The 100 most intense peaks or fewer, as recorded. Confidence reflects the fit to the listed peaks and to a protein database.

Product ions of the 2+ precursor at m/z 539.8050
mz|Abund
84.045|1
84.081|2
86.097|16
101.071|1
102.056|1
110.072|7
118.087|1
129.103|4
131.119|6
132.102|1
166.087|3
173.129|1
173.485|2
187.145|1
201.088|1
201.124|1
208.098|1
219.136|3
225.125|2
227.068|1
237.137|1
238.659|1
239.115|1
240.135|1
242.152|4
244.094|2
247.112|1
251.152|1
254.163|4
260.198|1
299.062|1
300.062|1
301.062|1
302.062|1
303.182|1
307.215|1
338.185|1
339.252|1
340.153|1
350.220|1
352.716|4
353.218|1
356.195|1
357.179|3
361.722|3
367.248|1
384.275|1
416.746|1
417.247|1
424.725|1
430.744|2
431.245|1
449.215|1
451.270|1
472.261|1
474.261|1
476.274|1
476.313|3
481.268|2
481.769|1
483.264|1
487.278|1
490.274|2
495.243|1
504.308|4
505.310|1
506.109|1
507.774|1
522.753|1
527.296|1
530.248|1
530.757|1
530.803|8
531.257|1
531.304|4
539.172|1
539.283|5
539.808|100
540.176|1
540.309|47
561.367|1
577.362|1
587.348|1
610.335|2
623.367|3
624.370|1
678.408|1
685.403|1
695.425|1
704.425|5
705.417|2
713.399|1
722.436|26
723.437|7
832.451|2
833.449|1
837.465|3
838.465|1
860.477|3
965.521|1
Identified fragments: {"118.087": "y1", "219.136": "y2", "356.195": "y3", "722.436": "y6", "361.722": "y6(2+)", "837.465": "y7", "965.521": "y8", "483.264": "y8(2+)", "242.152": "b2", "357.179": "b3", "610.335": "b5", "860.477": "b7", "430.744": "b7(2+)", "481.268": "b8(2+)", "201.124": "y2-18", "338.185": "y3-18", "451.270": "y4-18", "704.425": "y6-18", "352.716": "y6-18(2+)", "474.261": "y8-18(2+)", "225.125": "b2-17", "340.153": "b3-17", "472.261": "b8-18(2+)", "530.803": "prec-18(2+)", "539.808": "prec(2+)", "239.115": "int(HT)", "244.094": "int(QD)", "251.152": "int(IH)", "254.163": "int(PR)", "367.248": "int(PRI)", "504.308": "int(PRIH)", "84.045": "Q-17 immonium", "86.097": "L/I immonium", "101.071": "Q immonium", "110.072": "H immonium", "353.218": "y6-18(2+) 13C", "431.245": "b7(2+) 13C", "481.769": "b8(2+) 13C", "505.310": "int(PRIH) 13C", "531.304": "prec-18(2+) 13C", "540.309": "prec(2+) 13C", "723.437": "y6 13C", "838.465": "y7 13C"}
Candidate sequences:
- LQDPRIHTV: high
Modifications: none | Calculated monoisotopic mass: 1077.5931 Da | Precursor mass error: +2.2 ppm | Bond coverage: 7 of 8 | Stretches of unproven order: P4-R5

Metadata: Origin (species): Homo sapiens. Sample conditions: run type: fraction series; strain: SK-N-MC expressing HLA-A*02:01; material: cells; health: Ewing sarcoma; treatment: interferon gamma; dose: 100 IU/mL; time: 24 h; extract: HLA class I peptides (bb7.2 immunoprecipitation); fraction: 3. The analysis was done without digesting the sample with a protease. The measurements used Orbitrap Fusion as the mass spectrometer and HCD for fragmentation.